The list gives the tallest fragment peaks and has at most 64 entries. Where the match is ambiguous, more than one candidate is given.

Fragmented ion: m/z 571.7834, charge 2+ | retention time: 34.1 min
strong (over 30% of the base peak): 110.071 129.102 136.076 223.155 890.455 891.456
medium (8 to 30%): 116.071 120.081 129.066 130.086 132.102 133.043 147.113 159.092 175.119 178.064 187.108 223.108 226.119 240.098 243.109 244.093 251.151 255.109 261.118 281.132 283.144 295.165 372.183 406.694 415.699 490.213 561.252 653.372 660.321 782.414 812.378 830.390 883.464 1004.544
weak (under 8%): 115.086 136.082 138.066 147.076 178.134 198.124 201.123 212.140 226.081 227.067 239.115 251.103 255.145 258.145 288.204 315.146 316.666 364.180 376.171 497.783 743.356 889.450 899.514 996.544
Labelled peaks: imm H 110.071, y(1) 132.102, imm Y 136.076, b(2) 239.115, b(5)^2+ 281.132, y(2) 295.165, y(3)-H2O 364.180, b(7)-H2O^2+ 372.183, b(3) 376.171, b(8)-H2O^2+ 415.699, b(4) 490.213, b(5) 561.252, b(6) 660.321, b(7)-H2O 743.356, b(8)-H2O 830.390
Peptide call: THHNAVTSYL
Conf.: high, 99%
Modified residues: none
Theoretical neutral mass: 1141.5516 Da
Precursor error: +0.5 ppm
Explained intensity: 31%
Bonds covered: 7 of 9
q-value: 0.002
Source protein: Glycinin G4 (GY4, P02858)
Residues: 504-513
Measured neutral mass: 1141.552 Da

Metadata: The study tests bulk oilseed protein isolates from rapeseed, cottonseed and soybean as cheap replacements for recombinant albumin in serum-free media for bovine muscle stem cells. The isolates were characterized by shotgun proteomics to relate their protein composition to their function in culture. Sample details: organism: Glycine max; material: soybean protein isolate; extract: alkaline extraction, acid precipitation, soluble at pH 7.2, ultrafiltration 3 kDa. The digestion used trypsin. Which instrument and fragmentation? Orbitrap Exploris 480 and HCD.